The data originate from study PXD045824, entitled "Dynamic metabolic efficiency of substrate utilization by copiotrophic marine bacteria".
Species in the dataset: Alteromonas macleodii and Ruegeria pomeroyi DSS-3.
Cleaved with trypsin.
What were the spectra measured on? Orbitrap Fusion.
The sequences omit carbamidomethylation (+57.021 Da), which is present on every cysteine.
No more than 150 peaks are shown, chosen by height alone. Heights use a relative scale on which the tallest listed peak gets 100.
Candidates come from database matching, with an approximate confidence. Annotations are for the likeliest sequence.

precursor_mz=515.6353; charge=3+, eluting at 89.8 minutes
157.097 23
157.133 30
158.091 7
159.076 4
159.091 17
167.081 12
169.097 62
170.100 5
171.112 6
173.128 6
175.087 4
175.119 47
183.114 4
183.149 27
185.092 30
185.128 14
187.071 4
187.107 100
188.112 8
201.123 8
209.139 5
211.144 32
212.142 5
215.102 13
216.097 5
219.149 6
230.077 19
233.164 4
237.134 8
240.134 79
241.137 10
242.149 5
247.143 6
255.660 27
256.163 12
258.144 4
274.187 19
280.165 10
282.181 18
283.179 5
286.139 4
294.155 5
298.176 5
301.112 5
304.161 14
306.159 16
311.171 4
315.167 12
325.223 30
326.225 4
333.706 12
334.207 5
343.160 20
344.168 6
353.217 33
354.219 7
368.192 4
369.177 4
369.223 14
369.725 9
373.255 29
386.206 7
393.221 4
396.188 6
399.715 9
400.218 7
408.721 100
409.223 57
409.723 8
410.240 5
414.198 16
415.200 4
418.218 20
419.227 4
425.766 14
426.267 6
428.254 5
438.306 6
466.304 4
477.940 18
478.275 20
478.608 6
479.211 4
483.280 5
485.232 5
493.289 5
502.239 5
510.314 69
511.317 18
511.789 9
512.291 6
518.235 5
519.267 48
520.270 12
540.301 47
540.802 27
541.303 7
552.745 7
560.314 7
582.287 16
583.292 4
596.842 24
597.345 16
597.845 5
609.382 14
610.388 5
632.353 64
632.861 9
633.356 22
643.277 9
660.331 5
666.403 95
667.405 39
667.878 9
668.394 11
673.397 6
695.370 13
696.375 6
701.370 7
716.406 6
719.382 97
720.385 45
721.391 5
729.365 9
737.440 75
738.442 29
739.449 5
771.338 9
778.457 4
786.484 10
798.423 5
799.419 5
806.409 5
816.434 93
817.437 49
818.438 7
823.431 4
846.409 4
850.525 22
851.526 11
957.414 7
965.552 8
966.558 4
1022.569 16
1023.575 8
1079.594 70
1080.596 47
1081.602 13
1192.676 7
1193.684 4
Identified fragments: int(GV) = 157.097 | int(AI-CO) = 157.133 | y1-NH3 = 158.091 | int(PA) = 169.097 | int(PA) iso1 = 170.100 | int(IG) = 171.112 | y1 = 175.119 | a2 = 183.149 | int(AI) = 185.128 | int(VH-CO) = 209.139 | b2 = 211.144 | int(GGD) = 230.077 | int(VH) = 237.134 | int(PAA) = 240.134 | int(PAA) iso1 = 241.137 | int(AIG) = 242.149 | y4++ = 255.660 | int(AAI) = 256.163 | y2 = 274.187 | b3 = 282.181 | int(GDL) = 286.139 | int(GVH) = 294.155 | a4 = 325.223 | a4 iso1 = 326.225 | y6++ = 333.706 | y6++ iso1 = 334.207 | int(IGGD) = 343.160 | b4 = 353.217 | b4 iso1 = 354.219 | y7++ = 369.223 | y7++ iso1 = 369.725 | y3 = 373.255 | int(GVHV) = 393.221 | int(PAAIG) = 410.240 | y8++ = 425.766 | y8++ iso1 = 426.267 | a5 = 438.306 | b5 = 466.304 | y15+++ = 477.940 | y15+++ iso1 = 478.275 | y15+++ iso2 = 478.608 | y9++ = 483.280 | y4-NH3 = 493.289 | y4 = 510.314 | y4 iso1 = 511.317 | y10++ = 511.789 | y10++ iso1 = 512.291 | y11++ = 540.301 | y11++ iso1 = 540.802 | y11++ iso2 = 541.303 | y12++ = 596.842 | y12++ iso1 = 597.345 | y12++ iso2 = 597.845 | y5 = 609.382 | y5 iso1 = 610.388 | y6 = 666.403 | y6 iso1 = 667.405 | y14++ = 667.878 | b8 = 695.370 | b8 iso1 = 696.375 | y15++ = 716.406 | y7 = 737.440 | y7 iso1 = 738.442 | y7 iso2 = 739.449 | y8 = 850.525 | y8 iso1 = 851.526 | y9 = 965.552 | y9 iso1 = 966.558 | y10 = 1022.569 | y10 iso1 = 1023.575 | y11 = 1079.594 | y11 iso1 = 1080.596 | y11 iso2 = 1081.602 | y12 = 1192.676 | y12 iso1 = 1193.684
Suggested sequence: LPAAIGGDLAGVHVVR, probability 99%
Elemental formula: C69H117N21O19 | Mass error: +0.4 ppm | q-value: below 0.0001 | From protein: Pyridine nucleotide-disulfide oxidoreductase family protein (SPO3737, Q5LM27) | Organism: Ruegeria pomeroyi | Order not fixed by the main ion series: none
Probable co-eluting peptide: DVPSLTGWR, 2+, precursor 515.77. Ions: b2 = 215.102 | y3 = 418.218 | y4 = 519.267 | y5 = 632.353 | y6 = 719.382 | y7 = 816.434